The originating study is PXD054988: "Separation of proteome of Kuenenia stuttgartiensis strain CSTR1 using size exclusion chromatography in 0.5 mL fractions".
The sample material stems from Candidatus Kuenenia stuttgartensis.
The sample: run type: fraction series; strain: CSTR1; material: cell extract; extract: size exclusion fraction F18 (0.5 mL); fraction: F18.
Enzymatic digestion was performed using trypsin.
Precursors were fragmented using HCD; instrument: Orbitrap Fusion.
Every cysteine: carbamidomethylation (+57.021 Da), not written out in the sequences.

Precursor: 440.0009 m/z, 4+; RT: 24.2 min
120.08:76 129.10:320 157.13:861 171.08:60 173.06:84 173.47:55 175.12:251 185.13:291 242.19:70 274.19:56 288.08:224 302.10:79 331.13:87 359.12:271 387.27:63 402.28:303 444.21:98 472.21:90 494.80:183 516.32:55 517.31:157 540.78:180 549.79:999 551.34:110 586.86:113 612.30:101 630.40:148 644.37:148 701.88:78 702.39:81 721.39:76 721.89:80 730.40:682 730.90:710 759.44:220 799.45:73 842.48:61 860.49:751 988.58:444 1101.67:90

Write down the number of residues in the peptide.
Residues: 16.

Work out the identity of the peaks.
157.13 a2, 173.06 GD internal, 175.12 y1, 185.13 b2, 242.19 LK internal, 274.19 y2, 288.08 GDD internal, 302.10 DDA internal, 359.12 GDDA internal, 402.28 y3, 494.80 y8^2, 517.31 y4, 551.34 y9^2, 586.86 y10^2, 630.40 y5, 644.37 y11^2, 701.88 y12^2, 702.39 y12^2+i, 721.39 y13-18^2, 721.89 y13-18^2+i, 730.40 y13^2, 730.90 y13^2+i, 759.44 y6, 842.48 y7-18, 860.49 y7, 988.58 y8, 1101.67 y9

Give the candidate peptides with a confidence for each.
IAIGDDALKTELDKVR
Confidence: very high

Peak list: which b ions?
b2.

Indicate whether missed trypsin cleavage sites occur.
The enzyme failed to cut after K9 and K14, giving a count of 2.

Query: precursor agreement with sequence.
Calculation gives m/z 440.0005, hence an error of +0.8 ppm.